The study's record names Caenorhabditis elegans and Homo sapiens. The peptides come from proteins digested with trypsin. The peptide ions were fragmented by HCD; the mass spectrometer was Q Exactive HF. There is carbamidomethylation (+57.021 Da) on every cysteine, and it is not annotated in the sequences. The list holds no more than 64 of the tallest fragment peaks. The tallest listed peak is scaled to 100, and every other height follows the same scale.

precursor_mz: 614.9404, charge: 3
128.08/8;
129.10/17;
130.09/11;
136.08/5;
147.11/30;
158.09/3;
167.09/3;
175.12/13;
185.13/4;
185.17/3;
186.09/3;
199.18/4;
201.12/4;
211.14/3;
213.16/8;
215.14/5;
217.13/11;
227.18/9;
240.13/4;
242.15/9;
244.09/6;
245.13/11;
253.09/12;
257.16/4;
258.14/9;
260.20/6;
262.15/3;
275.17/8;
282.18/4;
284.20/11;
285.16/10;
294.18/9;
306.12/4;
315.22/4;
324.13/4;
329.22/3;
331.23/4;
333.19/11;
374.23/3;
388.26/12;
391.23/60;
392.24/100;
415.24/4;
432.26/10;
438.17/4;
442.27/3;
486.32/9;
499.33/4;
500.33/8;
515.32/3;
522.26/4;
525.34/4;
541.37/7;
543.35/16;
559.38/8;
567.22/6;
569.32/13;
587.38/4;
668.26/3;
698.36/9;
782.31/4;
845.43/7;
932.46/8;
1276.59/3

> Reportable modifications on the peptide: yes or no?
None.

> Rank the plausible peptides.
HDANETNESFEHVASR - 99%

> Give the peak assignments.
ion	m/z
y1 +R	175.12
y2 +S	262.15
y3 +A	333.19
y4 +V	432.26
y5 +H	569.32
y5++	285.16
y6 +E	698.36
y7 +F	845.43
y8 +S	932.46
y11 +TNE	1276.59
b2 +HD	253.09
b3 +A	324.13
b4 +N	438.17
b5 +E	567.22
b6 +T	668.26
b7 +N	782.31
y1-NH3	158.09
y2-NH3	245.13
b3-H2O	306.12
int(VAS-H2O)	240.13
int(VAS)	258.14

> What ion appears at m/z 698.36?
Ion y6 is the peak at m/z 698.36: the last 6 residues (EHVASR), charge 1+.

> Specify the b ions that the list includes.
b2, b3, b4, b5, b6 and b7.

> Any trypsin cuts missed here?
No missed cleavages.